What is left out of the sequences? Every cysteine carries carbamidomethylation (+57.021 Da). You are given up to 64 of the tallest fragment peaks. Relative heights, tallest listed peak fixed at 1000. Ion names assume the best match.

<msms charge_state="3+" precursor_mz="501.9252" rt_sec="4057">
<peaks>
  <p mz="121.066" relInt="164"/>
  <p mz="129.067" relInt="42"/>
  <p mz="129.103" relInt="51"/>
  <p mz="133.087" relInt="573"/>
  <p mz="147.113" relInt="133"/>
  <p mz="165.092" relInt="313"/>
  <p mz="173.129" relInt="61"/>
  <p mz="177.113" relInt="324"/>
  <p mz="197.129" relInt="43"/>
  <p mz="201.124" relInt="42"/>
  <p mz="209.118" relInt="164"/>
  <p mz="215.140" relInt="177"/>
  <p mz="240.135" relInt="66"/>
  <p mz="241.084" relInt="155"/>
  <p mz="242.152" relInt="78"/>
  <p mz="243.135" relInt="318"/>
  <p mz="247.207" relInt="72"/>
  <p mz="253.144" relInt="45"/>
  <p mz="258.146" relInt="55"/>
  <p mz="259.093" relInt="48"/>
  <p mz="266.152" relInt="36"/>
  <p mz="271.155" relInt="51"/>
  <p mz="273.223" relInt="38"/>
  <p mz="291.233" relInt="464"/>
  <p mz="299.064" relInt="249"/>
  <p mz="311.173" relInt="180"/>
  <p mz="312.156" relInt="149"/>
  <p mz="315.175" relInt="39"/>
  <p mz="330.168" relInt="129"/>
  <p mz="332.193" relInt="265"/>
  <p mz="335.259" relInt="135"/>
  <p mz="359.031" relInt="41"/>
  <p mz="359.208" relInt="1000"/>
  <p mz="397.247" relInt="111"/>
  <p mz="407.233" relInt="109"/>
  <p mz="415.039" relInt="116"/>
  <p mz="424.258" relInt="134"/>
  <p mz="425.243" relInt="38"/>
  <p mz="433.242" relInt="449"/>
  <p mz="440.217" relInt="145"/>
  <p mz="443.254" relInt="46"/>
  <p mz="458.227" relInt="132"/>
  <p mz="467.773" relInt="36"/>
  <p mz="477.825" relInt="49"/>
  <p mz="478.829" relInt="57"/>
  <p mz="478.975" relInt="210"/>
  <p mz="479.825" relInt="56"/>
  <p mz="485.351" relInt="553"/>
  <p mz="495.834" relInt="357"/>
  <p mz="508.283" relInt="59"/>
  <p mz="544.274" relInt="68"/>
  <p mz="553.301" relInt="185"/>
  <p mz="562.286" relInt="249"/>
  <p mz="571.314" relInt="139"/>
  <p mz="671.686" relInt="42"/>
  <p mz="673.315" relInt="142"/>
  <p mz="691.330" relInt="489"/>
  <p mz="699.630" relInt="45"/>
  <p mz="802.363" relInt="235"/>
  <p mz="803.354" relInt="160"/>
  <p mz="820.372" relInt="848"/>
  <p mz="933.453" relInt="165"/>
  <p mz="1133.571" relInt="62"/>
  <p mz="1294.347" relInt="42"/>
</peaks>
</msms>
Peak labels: b2 (129.067); y1-H2O (129.103); y1 (147.113); b3 (242.152); y2-NH3 (258.146); int LES-H2O (312.156); int LES (330.168); y3 (332.193); y4 (433.242); b5-H2O (440.217); int LESL (443.254); b5 (458.227); y5-H2O (544.274); b6-H2O (553.301); y5 (562.286); b6 (571.314); y6-H2O (673.315); y6 (691.330); y7-H2O (802.363); y7 (820.372); y8 (933.453); y10 (1133.571)
Possible identities:
1. GALESLIEEETGQK, probability 99%
Modified residues: none | Mass error: +4.9 ppm | Protein: Progonadoliberin-1 (GNRH1, P01148) | Position in protein: 77-90 | Protein's organism: Homo sapiens

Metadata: Source species: Homo sapiens. Proteolysis: trypsin. Which fragmentation method? HCD.